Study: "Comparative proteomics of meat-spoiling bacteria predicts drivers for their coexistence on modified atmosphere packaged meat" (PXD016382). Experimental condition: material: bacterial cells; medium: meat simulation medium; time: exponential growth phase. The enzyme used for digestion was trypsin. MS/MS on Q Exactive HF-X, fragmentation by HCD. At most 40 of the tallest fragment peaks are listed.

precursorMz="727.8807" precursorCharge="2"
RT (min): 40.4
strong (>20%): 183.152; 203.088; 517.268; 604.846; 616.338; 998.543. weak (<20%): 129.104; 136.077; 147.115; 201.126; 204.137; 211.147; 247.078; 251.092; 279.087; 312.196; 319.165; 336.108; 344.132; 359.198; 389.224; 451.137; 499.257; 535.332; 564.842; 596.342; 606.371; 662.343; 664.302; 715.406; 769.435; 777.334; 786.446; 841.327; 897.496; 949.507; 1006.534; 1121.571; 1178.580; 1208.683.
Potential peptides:
  MDPITGAYAPYKK - 99%
PTMs: none | Theoretical neutral mass: 1453.7275 Da | Share of listed intensity explained: 31% | Bond coverage: 8 of 12 | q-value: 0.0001 | Order not shown by the fragments: M1-D2, G6-A7, P10-K12
Interpreted peaks: 129.104 is y1-H2O+ | 136.077 is imm Y | 147.115 is y1+ | 247.078 is b2+ | 312.196 is internal PIT | 344.132 is b3+ | 389.224 is internal PYK | 535.332 is y4+ | 604.846 is y11++ | 606.371 is y5+ | 769.435 is y6+ | 897.496 is y8+ | 998.543 is y9+ | 1208.683 is y11+
Likely also present: M(+15.99)MGDGYAVVPTDGK/2 at m/z 728.84, with 204.137 is y2+ | 279.087 is b2+ | 319.165 is y3+ | 336.108 is b3+ | 451.137 is b4+ | 517.268 is y5+ | 616.338 is y6+ | 715.406 is y7+ | 786.446 is y8+ | 841.327 is b8+ | 949.507 is y9+ | 1006.534 is y10+ | 1178.580 is y12+